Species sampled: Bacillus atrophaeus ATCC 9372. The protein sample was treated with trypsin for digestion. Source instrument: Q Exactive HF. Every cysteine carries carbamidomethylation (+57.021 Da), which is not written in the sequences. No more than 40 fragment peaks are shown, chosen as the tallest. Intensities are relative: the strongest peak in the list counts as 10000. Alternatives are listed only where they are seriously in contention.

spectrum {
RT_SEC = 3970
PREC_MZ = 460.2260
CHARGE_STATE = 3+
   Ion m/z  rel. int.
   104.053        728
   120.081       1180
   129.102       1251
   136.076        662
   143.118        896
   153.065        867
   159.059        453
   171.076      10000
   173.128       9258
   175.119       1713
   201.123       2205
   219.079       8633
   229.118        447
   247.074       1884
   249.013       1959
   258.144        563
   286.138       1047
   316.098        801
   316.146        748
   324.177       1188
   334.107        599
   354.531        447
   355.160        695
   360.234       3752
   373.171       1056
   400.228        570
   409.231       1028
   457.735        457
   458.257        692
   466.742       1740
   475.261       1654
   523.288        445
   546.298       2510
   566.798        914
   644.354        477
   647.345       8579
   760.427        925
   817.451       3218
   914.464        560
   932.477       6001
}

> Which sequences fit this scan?
DMSIDGITADGKR
Est. probability: 99%
Alternatives: none in contention

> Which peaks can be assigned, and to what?
m/z 104.053: immonium M
m/z 173.128: SI-CO internal
m/z 175.119: y1
m/z 201.123: SI internal
m/z 219.079: a2
m/z 229.118: ID internal
m/z 247.074: b2
m/z 286.138: IDG internal
m/z 316.098: b3-H2O
m/z 324.177: y6^2+
m/z 334.107: b3
m/z 360.234: y3
m/z 373.171: SIDG internal
m/z 400.228: y8-H2O^2+
m/z 409.231: y8^2+
m/z 457.735: y9-H2O^2+
m/z 466.742: y9^2+
m/z 475.261: y4
m/z 523.288: y10^2+
m/z 546.298: y5
m/z 566.798: y11^2+
m/z 647.345: y6
m/z 760.427: y7
m/z 817.451: y8
m/z 914.464: y9-H2O
m/z 932.477: y9

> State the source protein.
Aminopeptidase (BATR1942_04990, A0ABM5LW09), residues 387 to 399.

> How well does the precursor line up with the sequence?
A theoretical m/z of 460.2259 puts the error at +0.2 ppm.

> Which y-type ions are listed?
y1, y3, y4, y5, y6, y7, y8, y9, y10 and y11.

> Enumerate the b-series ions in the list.
b2 and b3.